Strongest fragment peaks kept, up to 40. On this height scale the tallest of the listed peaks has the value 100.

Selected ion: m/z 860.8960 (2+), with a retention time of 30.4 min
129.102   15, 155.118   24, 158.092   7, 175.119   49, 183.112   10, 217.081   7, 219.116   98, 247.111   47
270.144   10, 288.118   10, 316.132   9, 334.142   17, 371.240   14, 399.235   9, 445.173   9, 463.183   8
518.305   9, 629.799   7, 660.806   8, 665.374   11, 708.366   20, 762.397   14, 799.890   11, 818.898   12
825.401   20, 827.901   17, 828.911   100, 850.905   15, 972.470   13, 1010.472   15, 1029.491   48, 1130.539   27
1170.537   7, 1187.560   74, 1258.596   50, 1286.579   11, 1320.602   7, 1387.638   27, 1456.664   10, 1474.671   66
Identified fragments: y1 (175.119), y4 (518.305), y5 (665.374), y6 (825.401), y7 (972.470), y8 (1029.491), y9 (1130.539), y10 (1187.560), y11 (1258.596), y11(2+) (629.799), y12 (1387.638), y13 (1474.671), b2 (247.111), b3 (334.142), b4 (463.183), y1-NH3 (158.092), y10-NH3 (1170.537), y13-H2O (1456.664), b2-CH4SO (183.112), b3-CH4SO (270.144), b3-H2O (316.132), b4-H2O (445.173), a2 (219.116), int SE (217.081), int SEA (288.118)
First choice: M[Oxidation]VSEAGTGFC[Carbamidomethyl]FNTKR - very strong
Modifications: oxidation on M1 and carbamidomethylation on C10
Molecular formula: C72H113N21O24S2
Error: +3.8 ppm
Protein: Large ribosomal subunit protein bL33m (MRPL33, O75394)
Residues whose order the peaks leave open: M1-V2, N12-K14

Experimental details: The origin of the sample is Homo sapiens. Recorded for this sample: clinical group: histologically normal; time: fetal; material: heart; extract: basic reversed-phase peptide fractionation; method: basic reversed-phase fractionation, LTQ Orbitrap Elite; fraction: 08. The enzyme used for digestion was trypsin. Fragmentation used: HCD.